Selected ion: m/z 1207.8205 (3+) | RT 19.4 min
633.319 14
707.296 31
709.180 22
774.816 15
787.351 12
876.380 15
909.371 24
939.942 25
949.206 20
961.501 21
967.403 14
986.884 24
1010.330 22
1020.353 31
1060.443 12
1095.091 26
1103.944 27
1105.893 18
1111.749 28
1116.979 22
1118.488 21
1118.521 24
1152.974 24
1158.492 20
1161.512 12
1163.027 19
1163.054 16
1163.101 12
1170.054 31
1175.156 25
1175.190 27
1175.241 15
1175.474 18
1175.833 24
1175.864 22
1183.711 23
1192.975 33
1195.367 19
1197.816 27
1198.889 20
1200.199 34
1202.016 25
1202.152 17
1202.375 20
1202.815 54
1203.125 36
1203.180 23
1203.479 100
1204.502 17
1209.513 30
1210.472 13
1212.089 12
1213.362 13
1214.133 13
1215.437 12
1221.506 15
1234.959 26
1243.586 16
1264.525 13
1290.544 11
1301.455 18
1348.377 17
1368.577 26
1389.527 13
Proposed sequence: KEGGGDSSASSPTEEEQEQGEIGAC[Carbamidomethyl]S[Phospho]DEGTAQEGK (55%) or other (45%)
Annotation:
y6	633.319
b16^2+	774.816
b10	876.380
b19^2+	967.403
b12	1060.443
b22^2+	1116.979
b13	1161.512
precursor-H3PO4^3+	1175.156
precursor-NH3^3+	1202.152
b14	1290.544

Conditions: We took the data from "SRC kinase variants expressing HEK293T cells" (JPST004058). The biological source of the sample is Homo sapiens. Sample conditions: strain: HEK293T; material: cell lysate; extract: TiO2 phosphopeptide enrichment; genotype: GFP only (control). Proteolytic enzyme: trypsin.